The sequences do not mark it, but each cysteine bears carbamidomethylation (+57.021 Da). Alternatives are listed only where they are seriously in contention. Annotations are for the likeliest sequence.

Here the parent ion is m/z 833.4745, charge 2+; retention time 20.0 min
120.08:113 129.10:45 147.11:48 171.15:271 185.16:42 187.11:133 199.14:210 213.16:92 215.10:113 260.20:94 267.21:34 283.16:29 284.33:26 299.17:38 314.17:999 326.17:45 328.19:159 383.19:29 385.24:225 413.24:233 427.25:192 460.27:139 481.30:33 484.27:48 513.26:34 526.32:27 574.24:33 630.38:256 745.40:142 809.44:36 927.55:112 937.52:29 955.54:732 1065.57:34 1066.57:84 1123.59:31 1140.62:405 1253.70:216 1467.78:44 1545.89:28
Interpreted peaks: 147.11 y1 | 260.20 y2 | 460.27 y4 | 630.38 y6 | 955.54 y9 | 1140.62 y11 | 1253.70 y12 | 199.14 b2 | 314.17 b3 | 413.24 b4 | 526.32 b5 | 129.10 y1-H2O | 385.24 y3-H2O | 1066.57 y10-NH3 | 1123.59 y11-NH3 | 171.15 a2 | 185.16 internal VL-CO | 187.11 internal VD-CO | 213.16 internal VL | 215.10 internal VD | 299.17 internal LGQ | 326.17 internal PID | 328.19 internal DVL | 383.19 internal PIDG | 427.25 internal VDVL
Ranking: {"VVDVLGQPIDGLGE(me)LK": "probable"}
Modifications: methylation on E14; Elemental formula: C75H128N18O24; Matched intensity: 86%; Protein match: ATP synthase subunit alpha, mitochondrial (atp1, Q9XPJ9); Species: Dictyostelium discoideum; Measured neutral mass: 1664.934 Da

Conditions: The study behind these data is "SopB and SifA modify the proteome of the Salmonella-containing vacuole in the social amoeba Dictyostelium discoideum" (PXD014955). Organisms in this study: Dictyostelium discoideum and Salmonella enterica subsp. enterica serovar Typhimurium str. 14028S. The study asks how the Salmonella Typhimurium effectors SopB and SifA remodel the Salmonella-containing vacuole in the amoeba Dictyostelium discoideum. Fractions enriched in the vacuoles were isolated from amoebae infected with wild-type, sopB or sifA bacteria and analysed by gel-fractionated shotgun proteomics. The protease here was trypsin. Peptides were fragmented with HCD and the spectra were recorded on Q Exactive.